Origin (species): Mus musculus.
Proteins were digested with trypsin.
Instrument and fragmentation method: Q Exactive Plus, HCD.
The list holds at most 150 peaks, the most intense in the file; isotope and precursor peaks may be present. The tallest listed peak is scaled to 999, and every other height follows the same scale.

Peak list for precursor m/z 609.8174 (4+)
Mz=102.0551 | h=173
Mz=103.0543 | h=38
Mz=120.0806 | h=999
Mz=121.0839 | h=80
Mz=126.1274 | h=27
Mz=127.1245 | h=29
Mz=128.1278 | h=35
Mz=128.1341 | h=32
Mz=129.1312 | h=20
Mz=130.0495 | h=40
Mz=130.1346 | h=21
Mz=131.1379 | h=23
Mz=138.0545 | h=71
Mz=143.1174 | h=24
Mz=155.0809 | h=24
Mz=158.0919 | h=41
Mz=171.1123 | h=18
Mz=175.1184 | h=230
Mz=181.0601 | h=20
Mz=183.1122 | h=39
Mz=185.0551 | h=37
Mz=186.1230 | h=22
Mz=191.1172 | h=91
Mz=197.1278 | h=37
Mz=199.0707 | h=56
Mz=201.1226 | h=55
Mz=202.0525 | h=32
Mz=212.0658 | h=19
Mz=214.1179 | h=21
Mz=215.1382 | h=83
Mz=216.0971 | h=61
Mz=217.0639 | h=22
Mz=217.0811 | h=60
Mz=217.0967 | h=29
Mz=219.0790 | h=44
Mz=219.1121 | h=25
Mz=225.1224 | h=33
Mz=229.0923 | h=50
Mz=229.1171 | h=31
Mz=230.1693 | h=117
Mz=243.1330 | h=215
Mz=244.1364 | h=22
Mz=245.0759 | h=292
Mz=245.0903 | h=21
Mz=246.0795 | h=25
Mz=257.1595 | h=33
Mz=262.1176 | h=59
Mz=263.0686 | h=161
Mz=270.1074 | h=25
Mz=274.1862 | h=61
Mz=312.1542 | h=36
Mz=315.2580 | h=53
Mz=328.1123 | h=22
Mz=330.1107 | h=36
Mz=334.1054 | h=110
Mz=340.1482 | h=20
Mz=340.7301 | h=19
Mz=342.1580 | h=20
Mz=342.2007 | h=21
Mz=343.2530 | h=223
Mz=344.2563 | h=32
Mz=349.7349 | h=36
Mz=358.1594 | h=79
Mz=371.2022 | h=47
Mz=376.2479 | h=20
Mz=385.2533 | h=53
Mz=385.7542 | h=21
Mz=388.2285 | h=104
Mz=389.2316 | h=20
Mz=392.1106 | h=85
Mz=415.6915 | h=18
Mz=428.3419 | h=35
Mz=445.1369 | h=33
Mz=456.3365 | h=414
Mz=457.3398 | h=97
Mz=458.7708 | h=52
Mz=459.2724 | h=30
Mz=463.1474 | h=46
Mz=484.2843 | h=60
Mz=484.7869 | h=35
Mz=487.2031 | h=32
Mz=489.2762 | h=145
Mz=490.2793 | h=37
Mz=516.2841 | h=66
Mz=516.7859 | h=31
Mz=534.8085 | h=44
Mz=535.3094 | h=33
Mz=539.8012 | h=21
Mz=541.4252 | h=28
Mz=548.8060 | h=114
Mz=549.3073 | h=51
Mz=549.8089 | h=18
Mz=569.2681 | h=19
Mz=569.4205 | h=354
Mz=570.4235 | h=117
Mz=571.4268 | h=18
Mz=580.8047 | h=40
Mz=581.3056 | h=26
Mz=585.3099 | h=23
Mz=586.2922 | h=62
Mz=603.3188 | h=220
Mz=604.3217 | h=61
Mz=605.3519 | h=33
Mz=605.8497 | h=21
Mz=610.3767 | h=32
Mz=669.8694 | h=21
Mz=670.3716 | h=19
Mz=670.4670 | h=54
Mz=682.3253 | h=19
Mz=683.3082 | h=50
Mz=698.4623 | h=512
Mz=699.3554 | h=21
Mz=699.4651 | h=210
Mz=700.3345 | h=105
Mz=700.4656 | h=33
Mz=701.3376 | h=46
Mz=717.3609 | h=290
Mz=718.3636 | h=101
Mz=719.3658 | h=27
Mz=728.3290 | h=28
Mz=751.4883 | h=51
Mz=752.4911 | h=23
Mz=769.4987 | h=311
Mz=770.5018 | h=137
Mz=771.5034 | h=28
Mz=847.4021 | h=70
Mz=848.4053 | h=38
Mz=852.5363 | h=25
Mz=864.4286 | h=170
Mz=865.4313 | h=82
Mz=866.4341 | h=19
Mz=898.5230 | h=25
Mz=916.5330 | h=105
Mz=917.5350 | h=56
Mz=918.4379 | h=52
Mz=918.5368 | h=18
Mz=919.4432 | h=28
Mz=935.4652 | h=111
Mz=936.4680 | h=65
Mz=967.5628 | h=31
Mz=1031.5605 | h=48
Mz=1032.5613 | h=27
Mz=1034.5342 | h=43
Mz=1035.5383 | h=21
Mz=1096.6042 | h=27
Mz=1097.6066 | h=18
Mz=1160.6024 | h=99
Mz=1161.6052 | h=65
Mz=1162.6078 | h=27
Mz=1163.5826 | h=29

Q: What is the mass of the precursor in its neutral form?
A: Subtract 1.00728 from the m/z and multiply the result by 4: 2435.240 Da.

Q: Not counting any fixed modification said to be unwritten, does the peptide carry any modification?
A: Yes; a TMT 6/10/11-plex tag on the N-terminus and oxidation on M6.

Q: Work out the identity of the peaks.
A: y1 (175.1184), y2 (274.1862), y3 (388.2285), y4 (489.2762), y5 (603.3188), y6 (717.3609), y7 (864.4286), y8 (935.4652), y9 (1034.5342), y10 (1163.5826), b1 (343.2530), b2 (456.3365), b3 (569.4205), b4 (698.4623), b5 (769.4987), b6 (916.5330), b7 (1031.5605), b8 (1160.6024), y1-NH3 (158.0919), y2-NH3 (257.1595), y3-NH3 (371.2022), y5-H2O (585.3099), y5-NH3 (586.2922), y6-H2O (699.3554), y6-NH3 (700.3345), y7-NH3 (847.4021), y8-NH3 (918.4379), b5-H2O (751.4883), b6-CH4SO (852.5363), b6-H2O (898.5230), b7-CH4SO (967.5628), b8-CH4SO (1096.6042), a1 (315.2580), a2 (428.3419), a3 (541.4252), a4 (670.4670), internal VA-CO (143.1174), internal VA (171.1123), internal NV-CO (186.1230), internal AF-CO (191.1172), internal EV-CO (201.1226), internal NV (214.1179), internal LE-CO (215.1382), internal NT (216.0971), internal DE-CO (217.0811), internal AM[+15.9949] (219.0790), internal AF (219.1121), internal LE-H2O (225.1224), internal NN (229.0923), internal EV (229.1171), internal LE (243.1330), internal DE (245.0759), internal FN (262.1176), internal M[+15.9949]D (263.0686), internal AM[+15.9949]D (334.1054), internal DEL-H2O (340.1482), internal LEV (342.2007), internal DEL (358.1594), internal M[+15.9949]DE (392.1106), internal EAM[+15.9949]D (463.1474), internal DELE (487.2031), imm. E (102.0551), imm. F (120.0806), whole tag (230.1693), reporter ion (126.1274), reporter ion (127.1245), reporter ion (128.1278), reporter ion (128.1341), reporter ion (129.1312), reporter ion (130.1346), reporter ion (131.1379), imm. F+i (121.0839), internal LE+i (244.1364), internal DE+i (246.0795), b1+i (344.2563), y3+i (389.2316), b2+i (457.3398), y4+i (490.2793), b3+i (570.4235), b3+2i (571.4268), y5+i (604.3217), b4+i (699.4651), b4+2i (700.4656), y6-NH3+i (701.3376), y6+i (718.3636), y6+2i (719.3658), b5-H2O+i (752.4911), b5+i (770.5018), b5+2i (771.5034), y7-NH3+i (848.4053), y7+i (865.4313), y7+2i (866.4341), b6+i (917.5350), b6+2i (918.5368), y8-NH3+i (919.4432), y8+i (936.4680), b7+i (1032.5613), y9+i (1035.5383), b8-CH4SO+i (1097.6066), b8+i (1161.6052), b8+2i (1162.6078)

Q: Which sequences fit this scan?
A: [+229.1629]-LLLEAM[+15.9949]DELEVAFNNTNVR 0.99

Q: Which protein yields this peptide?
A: Acetyl-CoA carboxylase 1 (Acaca, Q5SWU9), residues 1448 to 1466.

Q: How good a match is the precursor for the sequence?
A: The error is -6.7 ppm, given a calculated m/z of 609.8215.

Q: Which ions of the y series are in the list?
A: y1, y2, y3, y4, y5, y6, y7, y8, y9 and y10.